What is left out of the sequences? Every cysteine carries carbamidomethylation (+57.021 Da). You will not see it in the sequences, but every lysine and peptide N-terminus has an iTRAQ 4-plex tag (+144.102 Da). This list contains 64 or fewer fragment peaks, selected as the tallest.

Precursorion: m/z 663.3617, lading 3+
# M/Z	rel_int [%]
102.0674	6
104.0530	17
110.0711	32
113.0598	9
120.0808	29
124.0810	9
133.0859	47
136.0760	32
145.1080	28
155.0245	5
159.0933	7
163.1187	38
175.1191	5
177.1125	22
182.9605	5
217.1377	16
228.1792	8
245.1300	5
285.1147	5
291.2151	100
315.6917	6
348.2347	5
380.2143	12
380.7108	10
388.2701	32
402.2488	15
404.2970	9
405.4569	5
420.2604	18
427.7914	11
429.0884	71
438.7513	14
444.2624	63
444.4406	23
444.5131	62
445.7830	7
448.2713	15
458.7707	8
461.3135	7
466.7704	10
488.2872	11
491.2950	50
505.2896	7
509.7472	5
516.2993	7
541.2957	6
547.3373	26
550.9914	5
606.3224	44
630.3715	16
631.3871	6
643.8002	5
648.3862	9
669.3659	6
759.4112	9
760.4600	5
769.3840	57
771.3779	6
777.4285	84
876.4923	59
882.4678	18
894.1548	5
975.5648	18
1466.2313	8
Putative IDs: {"FGVVTEVVMIYDAEK": "99%"}
Chemical formula: C86[13C]6H146N18[15N]2O26S
Calculated mass: 1987.0580 Da
Protein's organism: Homo sapiens
Residues the ladder does not order: F1-V3
Fragment assignments:
- immonium M, 104.0530
- immonium F, 120.0808
- immonium Y, 136.0760
- cleaved tag, 145.1080
- internal MI-CO, 217.1377
- internal MI, 245.1300
- y1, 291.2151
- y2-H2O, 402.2488
- y2, 420.2604
- b3, 448.2713
- y3, 491.2950
- b4, 547.3373
- y4, 606.3224
- b5-H2O, 630.3715
- b5, 648.3862
- b6-H2O, 759.4112
- y5, 769.3840
- b6, 777.4285
- b7, 876.4923
- y6, 882.4678
- b8, 975.5648

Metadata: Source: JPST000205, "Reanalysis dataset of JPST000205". The biological source of the sample is Homo sapiens. Sample details: strain: HCT116; material: cells; health: colorectal cancer; itraq mix: metastatic clone (116, 117) vs non-metastatic parent clone (114, 115). Proteolysis: trypsin. The measurements were made on LTQ Orbitrap Velos.